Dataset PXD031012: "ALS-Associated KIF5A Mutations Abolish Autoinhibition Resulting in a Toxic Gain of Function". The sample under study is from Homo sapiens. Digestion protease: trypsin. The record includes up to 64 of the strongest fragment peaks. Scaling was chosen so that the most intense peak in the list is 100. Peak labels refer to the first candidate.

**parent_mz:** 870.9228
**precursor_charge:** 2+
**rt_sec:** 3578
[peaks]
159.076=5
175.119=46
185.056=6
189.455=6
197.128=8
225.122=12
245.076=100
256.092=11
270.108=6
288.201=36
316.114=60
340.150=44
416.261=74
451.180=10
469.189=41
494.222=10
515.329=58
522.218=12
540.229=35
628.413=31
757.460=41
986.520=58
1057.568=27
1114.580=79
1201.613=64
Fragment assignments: {"y1 +R": 175.119, "y2 +L": 288.201, "y3 +Q": 416.261, "y4 +V": 515.329, "y5 +I": 628.413, "y6 +E": 757.460, "y8 +ND": 986.520, "y9 +A": 1057.568, "y10 +G": 1114.580, "y11 +S": 1201.613, "b2 +(-17.03)-QL": 225.122, "b3 +D": 340.150, "b4 +E": 469.189, "b5 +A": 540.229, "b4-H2O": 451.180, "b5-H2O": 522.218, "a2": 197.128, "internal AS": 159.076, "internal DE": 245.076, "internal DEA": 316.114}
Suggested sequence: (-17.03)-QLDEASGANDEIVQLR
Confidence: firm
PTMs: cyclisation to pyroglutamate on the N-terminus
Elemental formula: C72H117N21O29
Monoisotopic mass: 1739.8326 Da
Error: -0.9 ppm
Intensity explained: 96%
Bond coverage: 13 of 15
Residues the ladder does not order: Q1-L2, N9-D10